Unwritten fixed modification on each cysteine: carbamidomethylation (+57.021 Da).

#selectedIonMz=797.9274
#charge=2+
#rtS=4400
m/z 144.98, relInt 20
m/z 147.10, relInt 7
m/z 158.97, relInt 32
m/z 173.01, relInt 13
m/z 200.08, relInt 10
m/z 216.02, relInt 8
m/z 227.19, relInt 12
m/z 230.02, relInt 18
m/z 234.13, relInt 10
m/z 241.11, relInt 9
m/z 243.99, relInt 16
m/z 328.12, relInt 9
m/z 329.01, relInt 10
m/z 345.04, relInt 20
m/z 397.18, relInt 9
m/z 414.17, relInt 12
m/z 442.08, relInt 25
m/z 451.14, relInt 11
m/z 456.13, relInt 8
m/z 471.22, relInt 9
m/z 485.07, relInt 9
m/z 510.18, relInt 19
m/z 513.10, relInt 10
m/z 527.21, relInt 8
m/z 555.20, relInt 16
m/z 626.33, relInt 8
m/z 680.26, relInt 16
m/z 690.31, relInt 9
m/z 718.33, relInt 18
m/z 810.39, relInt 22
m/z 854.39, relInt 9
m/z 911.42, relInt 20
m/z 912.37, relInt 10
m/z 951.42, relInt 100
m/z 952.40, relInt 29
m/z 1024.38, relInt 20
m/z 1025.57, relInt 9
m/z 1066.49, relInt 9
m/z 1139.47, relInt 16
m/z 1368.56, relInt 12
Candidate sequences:
#1 IITQDITPFDYIR [0.99]
Modifications: none; Theoretical neutral mass: 1593.8403 Da; Observed mass: 1593.840 Da; Order taken from the database: P8-D10, Y11-R13
Matched peaks:
b2: 227.19
b3: 328.12
y3: 451.14
b4: 456.13
y6: 810.39
a8: 854.39
y7: 911.42
y7 iso1: 912.37
y8: 1024.38
y8 iso1: 1025.57
y9: 1139.47
y11: 1368.56

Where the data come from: The digest was prepared with trypsin. Fragmentation: HCD. Low-resolution MS/MS; allow 0.5 m/z on fragment masses.